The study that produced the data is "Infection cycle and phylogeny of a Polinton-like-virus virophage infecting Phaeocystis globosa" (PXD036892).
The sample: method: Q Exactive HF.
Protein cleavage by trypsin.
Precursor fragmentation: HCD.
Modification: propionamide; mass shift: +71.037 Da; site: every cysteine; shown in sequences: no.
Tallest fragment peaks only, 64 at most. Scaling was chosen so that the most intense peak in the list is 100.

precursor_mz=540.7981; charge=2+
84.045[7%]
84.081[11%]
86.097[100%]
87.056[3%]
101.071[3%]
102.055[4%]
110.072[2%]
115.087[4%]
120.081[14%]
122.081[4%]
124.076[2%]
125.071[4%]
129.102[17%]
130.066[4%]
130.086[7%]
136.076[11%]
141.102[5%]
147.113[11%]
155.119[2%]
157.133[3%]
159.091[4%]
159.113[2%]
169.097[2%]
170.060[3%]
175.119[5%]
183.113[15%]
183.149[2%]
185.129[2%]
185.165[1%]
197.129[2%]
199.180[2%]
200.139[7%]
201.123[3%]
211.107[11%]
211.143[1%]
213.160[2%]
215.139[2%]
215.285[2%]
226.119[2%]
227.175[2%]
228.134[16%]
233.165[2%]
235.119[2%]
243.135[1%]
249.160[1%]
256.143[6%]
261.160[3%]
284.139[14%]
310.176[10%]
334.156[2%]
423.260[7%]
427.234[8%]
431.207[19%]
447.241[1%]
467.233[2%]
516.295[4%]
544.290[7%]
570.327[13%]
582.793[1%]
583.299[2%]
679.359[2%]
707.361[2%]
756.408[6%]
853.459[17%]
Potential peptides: {"INPWFLYK": 0.99}
Modified residues: none
Calculated monoisotopic mass: 1079.5804 Da
Intensity explained: 74%
Bond coverage: 6 of 7
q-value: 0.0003
Neutral mass: 1079.582 Da
Fragment assignments:
147.11: y1 +K
310.18: y2 +Y
423.26: y3 +L
570.33: y4 +F
756.41: y5 +W
853.46: y6 +P
427.23: y6^2+
228.13: b2 +IN
129.10: y1-H2O
130.09: y1-NH3
211.11: b2-NH3
200.14: a2
233.17: int. FL-CO
256.14: int. PW-CO
261.16: int. FL
284.14: int. PW
334.16: int. WF
431.21: int. PWF
447.24: int. WFL
544.29: int. PWFL
84.08: imm(K-NH3)
86.10: imm(L/I)
87.06: imm(N)
120.08: imm(F)
136.08: imm(Y)
159.09: imm(W)